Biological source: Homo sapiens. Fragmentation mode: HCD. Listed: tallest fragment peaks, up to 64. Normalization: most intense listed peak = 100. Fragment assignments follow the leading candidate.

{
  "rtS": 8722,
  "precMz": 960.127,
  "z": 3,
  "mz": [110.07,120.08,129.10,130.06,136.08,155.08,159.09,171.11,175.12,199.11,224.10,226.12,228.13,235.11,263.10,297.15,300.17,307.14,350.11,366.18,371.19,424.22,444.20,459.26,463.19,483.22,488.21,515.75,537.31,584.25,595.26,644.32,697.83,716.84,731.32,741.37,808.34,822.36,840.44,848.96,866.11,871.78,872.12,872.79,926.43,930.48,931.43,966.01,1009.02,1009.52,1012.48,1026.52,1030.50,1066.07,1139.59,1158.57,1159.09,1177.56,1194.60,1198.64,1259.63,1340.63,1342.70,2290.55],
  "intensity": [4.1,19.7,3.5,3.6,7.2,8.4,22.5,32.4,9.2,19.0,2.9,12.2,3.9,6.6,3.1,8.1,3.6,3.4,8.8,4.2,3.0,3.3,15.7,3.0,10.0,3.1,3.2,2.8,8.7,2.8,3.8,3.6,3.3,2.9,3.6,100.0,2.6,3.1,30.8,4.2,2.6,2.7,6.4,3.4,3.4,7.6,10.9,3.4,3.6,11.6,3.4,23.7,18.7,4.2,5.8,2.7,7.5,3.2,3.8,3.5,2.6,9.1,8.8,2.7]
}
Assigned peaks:
307.14: y(2)
444.20: y(3)
644.32: y(5)
741.37: y(6)
371.19: y(6)²⁺
840.44: y(7)
1026.52: y(8)
1139.59: y(9)
199.11: b(2)
424.22: b(4)
584.25: b(5)
731.32: b(6)
931.43: b(8)
1030.50: b(9)
1177.56: b(10)
129.10: y(1)-H2O
1012.48: b(9)-H2O
171.11: a(2)
226.12: int PQ
228.13: int NL
235.11: int FD-CO
263.10: int FD
300.17: int LW
595.26: int PSIHC[+57.0215]
110.07: imm. H
120.08: imm. F
159.09: imm. W
Matches: {"TPPQC[+57.0215]FTVVFDTGSSNLWVPSIHC[+57.0215]K picked at isotope +1": "85%", "TPPQC[+57.0215]FTVVFDTGSSN[+0.9840]LWVPSIHC[+57.0215]K": "5%"}
Deamidation and a 13C precursor both add about 1 Da.
Modified residues: carbamidomethylation on C5 and carbamidomethylation on C24 | Explained intensity: 66% | Backbone bonds with an ion: 14 of 24 | Organism: Homo sapiens | Neutral mass: 2877.359 Da (M+1 peak)